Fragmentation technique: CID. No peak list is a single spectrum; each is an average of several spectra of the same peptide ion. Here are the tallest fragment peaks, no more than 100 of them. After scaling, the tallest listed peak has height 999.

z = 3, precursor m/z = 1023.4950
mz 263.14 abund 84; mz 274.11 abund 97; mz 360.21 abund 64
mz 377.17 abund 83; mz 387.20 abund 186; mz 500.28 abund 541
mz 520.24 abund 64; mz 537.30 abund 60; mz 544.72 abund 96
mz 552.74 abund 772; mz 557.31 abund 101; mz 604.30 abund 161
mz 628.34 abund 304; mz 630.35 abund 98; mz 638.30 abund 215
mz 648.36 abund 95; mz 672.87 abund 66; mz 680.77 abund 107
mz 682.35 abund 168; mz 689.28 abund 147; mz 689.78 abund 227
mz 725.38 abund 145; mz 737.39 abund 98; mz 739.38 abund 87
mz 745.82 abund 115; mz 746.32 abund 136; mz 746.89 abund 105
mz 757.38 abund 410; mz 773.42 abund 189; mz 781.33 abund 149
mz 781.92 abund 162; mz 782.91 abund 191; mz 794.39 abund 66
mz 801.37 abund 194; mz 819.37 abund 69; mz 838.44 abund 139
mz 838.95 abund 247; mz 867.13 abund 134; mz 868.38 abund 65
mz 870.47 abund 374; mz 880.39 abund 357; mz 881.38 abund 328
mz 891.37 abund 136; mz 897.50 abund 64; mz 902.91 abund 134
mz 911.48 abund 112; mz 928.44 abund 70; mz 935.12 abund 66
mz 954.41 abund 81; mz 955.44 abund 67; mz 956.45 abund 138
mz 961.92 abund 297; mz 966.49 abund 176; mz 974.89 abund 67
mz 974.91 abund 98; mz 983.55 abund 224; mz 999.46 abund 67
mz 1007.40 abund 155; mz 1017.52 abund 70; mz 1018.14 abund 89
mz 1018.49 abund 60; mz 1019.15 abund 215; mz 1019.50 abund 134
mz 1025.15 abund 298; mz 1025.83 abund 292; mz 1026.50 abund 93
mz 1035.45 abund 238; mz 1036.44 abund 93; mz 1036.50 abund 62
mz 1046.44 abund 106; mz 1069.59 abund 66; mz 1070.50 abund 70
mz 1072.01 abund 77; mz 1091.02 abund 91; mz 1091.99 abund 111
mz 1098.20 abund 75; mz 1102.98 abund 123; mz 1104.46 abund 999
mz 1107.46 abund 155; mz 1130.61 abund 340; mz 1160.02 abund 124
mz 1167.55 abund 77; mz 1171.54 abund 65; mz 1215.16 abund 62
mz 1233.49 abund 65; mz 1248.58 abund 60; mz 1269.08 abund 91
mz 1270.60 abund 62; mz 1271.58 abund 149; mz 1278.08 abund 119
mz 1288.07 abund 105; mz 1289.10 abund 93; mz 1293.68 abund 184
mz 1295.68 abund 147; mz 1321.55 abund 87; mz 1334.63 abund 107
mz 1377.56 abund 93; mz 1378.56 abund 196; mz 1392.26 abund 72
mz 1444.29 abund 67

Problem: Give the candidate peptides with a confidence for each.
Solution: AMALLGAEILFYP[Oxidation]TAIGSEPQDC[Carbamidomethyl]NLDSR [0.99]

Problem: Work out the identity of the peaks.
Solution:
  1104.46 y9
  552.74 y9++
  500.28 b5
  757.38 b8
  870.47 b9
  1130.61 b11
  628.34 b7
  689.78 y12++ isotope
  983.55 b10
  387.20 b4
  1293.68 b12
  604.30 y5
  1007.40 y8
  781.33 y14++
  689.28 y12++
  746.32 y6-H2O
  745.82 y13++
  680.77 y12-NH3++
  557.31 b6
  274.11 b3
  1377.56 y12
  739.38 b8-H2O
  377.17 y3
  1233.49 y10
  537.30 int(ILFY)